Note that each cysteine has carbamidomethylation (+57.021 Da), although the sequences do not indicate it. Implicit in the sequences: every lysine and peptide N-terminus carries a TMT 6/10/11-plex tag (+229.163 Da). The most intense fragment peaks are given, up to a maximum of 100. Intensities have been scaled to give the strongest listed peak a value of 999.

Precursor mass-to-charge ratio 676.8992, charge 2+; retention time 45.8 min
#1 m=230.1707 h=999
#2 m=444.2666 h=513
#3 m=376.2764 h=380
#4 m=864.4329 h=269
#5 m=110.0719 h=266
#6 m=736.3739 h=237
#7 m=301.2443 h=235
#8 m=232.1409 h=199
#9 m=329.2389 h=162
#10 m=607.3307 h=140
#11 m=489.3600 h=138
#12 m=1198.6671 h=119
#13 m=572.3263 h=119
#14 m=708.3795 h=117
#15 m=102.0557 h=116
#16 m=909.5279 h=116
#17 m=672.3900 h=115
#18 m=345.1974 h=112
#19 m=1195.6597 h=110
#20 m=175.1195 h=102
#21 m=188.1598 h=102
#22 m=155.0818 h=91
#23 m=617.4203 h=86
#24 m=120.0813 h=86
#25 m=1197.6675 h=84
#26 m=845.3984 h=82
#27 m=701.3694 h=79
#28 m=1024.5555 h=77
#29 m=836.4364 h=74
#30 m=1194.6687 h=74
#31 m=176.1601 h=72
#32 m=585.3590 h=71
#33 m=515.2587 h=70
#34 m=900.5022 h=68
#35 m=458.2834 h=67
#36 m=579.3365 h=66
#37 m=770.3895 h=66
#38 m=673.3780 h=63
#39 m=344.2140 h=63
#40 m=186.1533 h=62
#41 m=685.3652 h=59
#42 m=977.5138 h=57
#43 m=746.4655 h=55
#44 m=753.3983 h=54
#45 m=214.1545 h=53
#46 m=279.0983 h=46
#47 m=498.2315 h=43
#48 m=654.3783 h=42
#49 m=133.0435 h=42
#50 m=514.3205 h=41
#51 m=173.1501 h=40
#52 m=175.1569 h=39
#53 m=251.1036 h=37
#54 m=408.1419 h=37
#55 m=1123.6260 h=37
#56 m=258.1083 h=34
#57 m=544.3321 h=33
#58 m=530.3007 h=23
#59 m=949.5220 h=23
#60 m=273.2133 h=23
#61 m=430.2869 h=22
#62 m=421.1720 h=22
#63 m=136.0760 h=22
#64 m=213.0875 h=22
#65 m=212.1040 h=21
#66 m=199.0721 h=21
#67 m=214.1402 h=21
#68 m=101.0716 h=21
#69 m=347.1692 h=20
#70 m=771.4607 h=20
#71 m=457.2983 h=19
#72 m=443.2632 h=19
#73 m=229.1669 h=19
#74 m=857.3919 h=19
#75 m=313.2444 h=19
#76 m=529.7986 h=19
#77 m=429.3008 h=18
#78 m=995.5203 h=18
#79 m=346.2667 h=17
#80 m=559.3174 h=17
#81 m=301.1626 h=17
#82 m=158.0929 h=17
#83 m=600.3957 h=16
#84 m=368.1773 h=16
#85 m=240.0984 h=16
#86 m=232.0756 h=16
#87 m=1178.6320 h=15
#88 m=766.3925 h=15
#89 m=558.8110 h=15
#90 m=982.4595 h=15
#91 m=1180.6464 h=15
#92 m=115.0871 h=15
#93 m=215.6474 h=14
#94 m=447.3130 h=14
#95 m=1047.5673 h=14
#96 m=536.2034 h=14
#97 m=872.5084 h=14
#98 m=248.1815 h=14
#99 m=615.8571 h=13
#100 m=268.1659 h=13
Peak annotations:
ion	m/z
whole tag	230.1707
b2	444.2666
y1	376.2764
b5	864.4329
b4	736.3739
a1	301.2443
b1	329.2389
b3	607.3307
y2	489.3600
a4	708.3795
immonium E	102.0557
y5	909.5279
y3	617.4203
y6	1024.5555
a5	836.4364
a3	579.3365
b6	977.5138
y4	746.4655
int. DYE	408.1419
a6	949.5220
int. YEQ	421.1720
immonium Y	136.0760
immonium Q	101.0716
y3-NH3	600.3957
int. DYEQ	536.2034
Best match: VDYEQIK
Confidence: very high
Close rivals: none found
PTMs: only the fixed ones | Precursor mass error: +6.3 ppm | Intensity explained: 53% | Protein: MAP kinase-activated protein kinase 2 (Mapkapk2, P49138) | Residues: 351-357 | Observed mass: 1351.784 Da

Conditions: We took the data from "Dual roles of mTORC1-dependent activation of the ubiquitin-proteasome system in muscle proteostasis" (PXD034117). In terms of species, the sample is from Mus musculus. Protease used: trypsin. The peptides were measured on Q Exactive HF.